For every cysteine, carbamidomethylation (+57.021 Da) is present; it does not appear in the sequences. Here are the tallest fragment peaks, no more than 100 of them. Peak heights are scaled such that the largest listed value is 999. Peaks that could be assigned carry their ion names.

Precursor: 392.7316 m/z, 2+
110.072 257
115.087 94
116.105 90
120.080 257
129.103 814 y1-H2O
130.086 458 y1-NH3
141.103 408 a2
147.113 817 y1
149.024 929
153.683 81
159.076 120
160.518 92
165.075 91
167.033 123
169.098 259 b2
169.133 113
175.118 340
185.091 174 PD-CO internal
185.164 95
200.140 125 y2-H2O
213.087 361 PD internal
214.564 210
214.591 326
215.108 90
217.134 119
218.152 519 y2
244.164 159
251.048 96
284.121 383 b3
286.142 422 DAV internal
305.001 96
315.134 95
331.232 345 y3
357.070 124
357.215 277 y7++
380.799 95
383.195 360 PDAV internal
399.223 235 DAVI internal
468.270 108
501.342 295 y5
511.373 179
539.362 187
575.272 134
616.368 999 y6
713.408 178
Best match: APDAVIAK
Conf.: very high, 99%
Monoisotopic mass: 783.4491 Da | Error: -0.5 ppm | Matched intensity: 60% | Bonds covered: 6 of 7 | Source protein: Valine--tRNA ligase (valS, P9WFS9) | Protein positions: 856-863 | Neutral mass: 783.449 Da | Order not fixed by the main ion series: A4-V5

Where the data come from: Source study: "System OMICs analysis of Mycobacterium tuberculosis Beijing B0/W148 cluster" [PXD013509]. The specimen is from Mycobacterium tuberculosis. Sample details: material: cells; medium: Middlebrook 7H9 with OADC; extract: whole-cell lysate, in-gel trypsin digest. Protease: trypsin. Instrument used: Q Exactive.